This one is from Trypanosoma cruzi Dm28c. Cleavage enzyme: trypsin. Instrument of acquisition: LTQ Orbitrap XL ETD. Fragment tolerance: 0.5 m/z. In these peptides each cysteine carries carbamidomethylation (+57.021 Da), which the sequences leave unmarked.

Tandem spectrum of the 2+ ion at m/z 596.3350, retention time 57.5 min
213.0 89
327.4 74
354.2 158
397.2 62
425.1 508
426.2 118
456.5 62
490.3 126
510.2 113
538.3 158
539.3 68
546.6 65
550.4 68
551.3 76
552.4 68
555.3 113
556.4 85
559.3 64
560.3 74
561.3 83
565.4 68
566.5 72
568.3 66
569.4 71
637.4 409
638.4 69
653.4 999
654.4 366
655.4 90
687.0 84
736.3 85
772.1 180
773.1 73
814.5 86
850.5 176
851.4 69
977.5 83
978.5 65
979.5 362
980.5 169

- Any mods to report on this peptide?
  No.

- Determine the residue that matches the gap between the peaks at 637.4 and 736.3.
  A gap of 98.9 fits valine (V), residue mass 99.1.

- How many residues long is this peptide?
  The peptide is 10 residues long.

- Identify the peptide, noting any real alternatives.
  VLENVFETLK [firm]

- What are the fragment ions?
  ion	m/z
y_5	637.4
y_8	979.5
y_7	850.5
y_8 isotope	980.5
b_5-NH3	538.3
y_4	490.3
b_5	555.3
b_2	213.0
b_7-NH3	814.5
y_6	736.3
y_5 isotope	638.4
y_7 isotope	851.4
b_5-NH3 isotope	539.3

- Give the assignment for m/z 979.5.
  mz=979.5; ion=y_8; description=the last 8 residues (ENVFETLK), charge 1+